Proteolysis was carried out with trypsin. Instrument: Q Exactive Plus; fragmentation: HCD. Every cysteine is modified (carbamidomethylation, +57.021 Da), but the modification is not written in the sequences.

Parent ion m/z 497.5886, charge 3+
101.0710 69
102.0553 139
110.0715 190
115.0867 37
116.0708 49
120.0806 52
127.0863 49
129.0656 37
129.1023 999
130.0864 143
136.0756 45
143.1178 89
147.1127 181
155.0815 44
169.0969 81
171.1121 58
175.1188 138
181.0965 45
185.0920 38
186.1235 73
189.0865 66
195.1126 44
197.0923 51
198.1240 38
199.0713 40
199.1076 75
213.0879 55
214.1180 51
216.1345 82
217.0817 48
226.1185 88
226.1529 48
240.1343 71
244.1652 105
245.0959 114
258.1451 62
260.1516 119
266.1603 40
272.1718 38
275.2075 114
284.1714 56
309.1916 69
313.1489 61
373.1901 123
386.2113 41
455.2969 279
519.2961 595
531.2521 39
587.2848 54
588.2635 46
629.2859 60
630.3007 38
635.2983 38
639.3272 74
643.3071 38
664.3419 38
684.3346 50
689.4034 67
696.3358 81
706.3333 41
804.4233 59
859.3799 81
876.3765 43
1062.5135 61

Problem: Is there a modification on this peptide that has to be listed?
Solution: Yes, the peptide carries deamidation on N7 and oxidation on M11.

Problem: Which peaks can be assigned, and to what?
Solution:
147.1127,y1
275.2075,y2
519.2961,y4
260.1516,y4++
689.4034,y6
804.4233,y7
1062.5135,y9
639.3272,y11++
214.1180,b2
859.3799,b8
129.1023,y1-H2O
130.0864,y1-NH3
455.2969,y4-CH4SO
197.0923,b2-NH3
186.1235,a2
373.1901,int PM[Oxidation]K
102.0553,immonium E

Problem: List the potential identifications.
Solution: {"VNSKEEN[Deamidated]GIPM[Oxidation]KK": "98%"}

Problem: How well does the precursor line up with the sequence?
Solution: Calculated m/z 497.5888 implies an error of -0.5 ppm.

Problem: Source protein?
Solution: Inorganic pyrophosphatase 2, mitochondrial (PPA2, Q9H2U2), residues 70 to 82.